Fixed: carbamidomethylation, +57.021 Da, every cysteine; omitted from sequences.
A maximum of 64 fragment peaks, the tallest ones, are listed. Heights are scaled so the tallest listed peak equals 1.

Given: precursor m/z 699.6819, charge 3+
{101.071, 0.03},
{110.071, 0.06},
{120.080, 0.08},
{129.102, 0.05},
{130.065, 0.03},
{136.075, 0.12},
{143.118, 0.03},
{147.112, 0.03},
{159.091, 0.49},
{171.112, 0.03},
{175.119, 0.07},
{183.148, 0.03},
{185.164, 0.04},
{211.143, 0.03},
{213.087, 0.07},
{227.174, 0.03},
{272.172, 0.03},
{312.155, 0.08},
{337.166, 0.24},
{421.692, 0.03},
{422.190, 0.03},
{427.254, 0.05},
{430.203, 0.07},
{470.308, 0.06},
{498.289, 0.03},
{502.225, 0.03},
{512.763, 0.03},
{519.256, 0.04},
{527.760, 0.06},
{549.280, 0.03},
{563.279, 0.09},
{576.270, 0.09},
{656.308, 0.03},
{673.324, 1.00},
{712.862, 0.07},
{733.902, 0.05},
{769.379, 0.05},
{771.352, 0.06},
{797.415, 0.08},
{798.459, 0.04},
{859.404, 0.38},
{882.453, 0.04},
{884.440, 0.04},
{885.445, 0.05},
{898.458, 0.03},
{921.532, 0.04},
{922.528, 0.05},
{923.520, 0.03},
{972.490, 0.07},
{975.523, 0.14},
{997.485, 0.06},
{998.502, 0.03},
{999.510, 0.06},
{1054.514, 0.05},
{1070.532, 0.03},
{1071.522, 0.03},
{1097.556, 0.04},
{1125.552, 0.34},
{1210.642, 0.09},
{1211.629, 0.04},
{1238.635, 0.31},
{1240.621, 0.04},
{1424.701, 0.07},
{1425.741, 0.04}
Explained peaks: 143.118 [internal GL-CO], 159.091 [Imm-W], 171.112 [internal GL], 175.119 [y1], 227.174 [internal LL], 337.166 [y6^2+], 421.692 [y7-NH3^2+], 422.190 [y7-NH3^2+ isotope], 430.203 [y7^2+], 502.225 [b4], 519.256 [y4], 527.760 [b10^2+], 563.279 [b11^2+], 576.270 [y5], 673.324 [y6], 712.862 [b13^2+], 769.379 [b7], 859.404 [y7], 972.490 [y8], 997.485 [b9], 1054.514 [b10], 1097.556 [a11], 1125.552 [b11], 1210.642 [a12], 1238.635 [b12], 1424.701 [b13]
Leading candidate: SEERPGLLDGAIWPGENTR
Probability: 99%
Could also be: none found
PTMs: none
Calculated monoisotopic mass: 2096.0287 Da
Intensity explained: 68%
Neutral mass: 2096.024 Da
Order not shown by the fragments: S1-R4, P5-L7, L8-D9, E16-T18

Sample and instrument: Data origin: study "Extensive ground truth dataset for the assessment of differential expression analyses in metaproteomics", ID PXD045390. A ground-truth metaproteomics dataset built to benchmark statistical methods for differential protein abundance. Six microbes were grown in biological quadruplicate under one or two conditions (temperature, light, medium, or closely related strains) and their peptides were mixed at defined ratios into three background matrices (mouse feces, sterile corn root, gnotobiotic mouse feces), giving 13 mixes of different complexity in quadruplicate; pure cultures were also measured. The proteins were cleaved with trypsin. These are HCD spectra acquired on Orbitrap Exploris 480.